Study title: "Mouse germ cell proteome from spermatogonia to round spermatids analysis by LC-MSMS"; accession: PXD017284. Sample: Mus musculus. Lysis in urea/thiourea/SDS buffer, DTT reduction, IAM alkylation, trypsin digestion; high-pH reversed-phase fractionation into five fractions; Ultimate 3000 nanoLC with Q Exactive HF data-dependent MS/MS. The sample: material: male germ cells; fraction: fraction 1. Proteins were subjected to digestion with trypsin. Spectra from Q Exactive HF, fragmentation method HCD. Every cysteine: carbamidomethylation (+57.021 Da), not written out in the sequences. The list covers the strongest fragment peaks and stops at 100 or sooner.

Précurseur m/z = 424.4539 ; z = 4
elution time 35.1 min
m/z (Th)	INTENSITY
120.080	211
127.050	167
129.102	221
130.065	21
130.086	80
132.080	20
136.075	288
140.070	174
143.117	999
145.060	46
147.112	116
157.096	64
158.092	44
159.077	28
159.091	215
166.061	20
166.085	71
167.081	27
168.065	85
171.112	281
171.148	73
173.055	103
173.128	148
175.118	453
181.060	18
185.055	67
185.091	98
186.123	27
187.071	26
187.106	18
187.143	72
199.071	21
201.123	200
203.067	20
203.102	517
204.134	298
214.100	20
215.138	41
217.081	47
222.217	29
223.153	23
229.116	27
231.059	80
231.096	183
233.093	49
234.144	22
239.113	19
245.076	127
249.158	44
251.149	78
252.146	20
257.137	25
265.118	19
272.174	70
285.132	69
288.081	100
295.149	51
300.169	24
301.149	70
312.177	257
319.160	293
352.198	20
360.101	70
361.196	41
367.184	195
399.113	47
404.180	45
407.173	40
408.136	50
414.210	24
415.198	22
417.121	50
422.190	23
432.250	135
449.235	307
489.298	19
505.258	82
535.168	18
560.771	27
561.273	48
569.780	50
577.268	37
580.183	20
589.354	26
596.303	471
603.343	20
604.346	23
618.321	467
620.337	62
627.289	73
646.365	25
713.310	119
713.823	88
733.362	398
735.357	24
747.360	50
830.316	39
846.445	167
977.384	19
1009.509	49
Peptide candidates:
- AVVGDDEYLHFHHR	99%
Modifications: none
Chemical formula: C76H107N23O22
Calculated mass: 1693.7961 Da
Error: -5.7 ppm
Intensity explained: 54%
Source protein: Galectin-7 (Lgals7, O54974)
Protein positions: 100-113
Species: Mus musculus
Measured neutral mass: 1693.786 Da
Identified fragments:
175.118 → y_1
312.177 → y_2
449.235 → y_3
596.303 → y_4
733.362 → y_5
367.184 → y_5++
846.445 → y_6
1009.509 → y_7
505.258 → y_7++
569.780 → y_8++
627.289 → y_9++
713.310 → y_11++
171.112 → b_2
158.092 → y_1-NH3
295.149 → y_2-NH3
560.771 → y_8-H2O++
143.117 → a_2
129.102 → internal-VG-CO
145.060 → internal-GD-CO
157.096 → internal-VG
173.055 → internal-GD
203.067 → internal-DD-CO
217.081 → internal-DE-CO
223.153 → internal-LH-CO
231.059 → internal-DD
245.076 → internal-DE
251.149 → internal-LH
257.137 → internal-HF-CO
285.132 → internal-HF
288.081 → internal-GDD
360.101 → internal-DDE
408.136 → internal-DEY
414.210 → internal-YLH
417.121 → internal-GDDE
422.190 → internal-HFH
120.080 → imm F
136.075 → imm Y